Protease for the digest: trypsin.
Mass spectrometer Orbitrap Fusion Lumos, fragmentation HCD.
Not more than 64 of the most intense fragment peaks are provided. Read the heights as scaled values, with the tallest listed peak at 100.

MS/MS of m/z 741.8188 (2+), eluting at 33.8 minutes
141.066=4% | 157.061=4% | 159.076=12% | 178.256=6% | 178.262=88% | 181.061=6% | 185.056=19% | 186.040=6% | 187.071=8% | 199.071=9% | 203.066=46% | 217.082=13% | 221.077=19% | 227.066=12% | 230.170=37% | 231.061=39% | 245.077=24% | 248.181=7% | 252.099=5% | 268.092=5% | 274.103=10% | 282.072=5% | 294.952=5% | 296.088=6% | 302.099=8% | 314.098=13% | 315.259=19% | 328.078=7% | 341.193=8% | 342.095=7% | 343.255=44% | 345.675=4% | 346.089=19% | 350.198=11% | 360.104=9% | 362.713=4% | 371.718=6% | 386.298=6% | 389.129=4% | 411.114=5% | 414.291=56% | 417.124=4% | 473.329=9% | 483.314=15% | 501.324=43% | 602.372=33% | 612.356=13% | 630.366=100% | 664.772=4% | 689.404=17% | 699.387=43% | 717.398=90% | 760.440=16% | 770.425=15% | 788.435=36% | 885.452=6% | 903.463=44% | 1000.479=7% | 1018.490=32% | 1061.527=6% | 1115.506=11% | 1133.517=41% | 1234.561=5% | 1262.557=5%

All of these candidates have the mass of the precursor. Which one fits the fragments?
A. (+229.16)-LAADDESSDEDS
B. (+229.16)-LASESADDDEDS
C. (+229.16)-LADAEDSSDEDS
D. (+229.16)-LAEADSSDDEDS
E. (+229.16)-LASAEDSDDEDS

Answer: B ((+229.16)-LASESADDDEDS).

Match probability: 99%
Peaks accounted for:
int(AS-H2O)	141.066
int(AS)	159.076
int(AD)	187.071
int(SE-H2O)	199.071
y2-H2O	203.066
int(SE)	217.082
y2	221.077
int(DE-H2O)	227.066
tag ion	230.170
int(DD)	231.061
int(DE)	245.077
int(SAD)	274.103
int(ADD)	302.099
a1	315.259
int(DDE-H2O)	342.095
b1	343.255
int(DDD)	346.089
int(DDE)	360.104
a2	386.298
int(SADD)	389.129
b2	414.291
int(ADDD)	417.124
a3	473.329
b3-H2O	483.314
b3	501.324
a4	602.372
b4-H2O	612.356
b4	630.366
a5	689.404
b5-H2O	699.387
b5	717.398
a6	760.440
b6-H2O	770.425
b6	788.435
b7-H2O	885.452
b7	903.463
b8-H2O	1000.479
b8	1018.490
b9-H2O	1115.506
b9	1133.517
a10	1234.561
b10	1262.557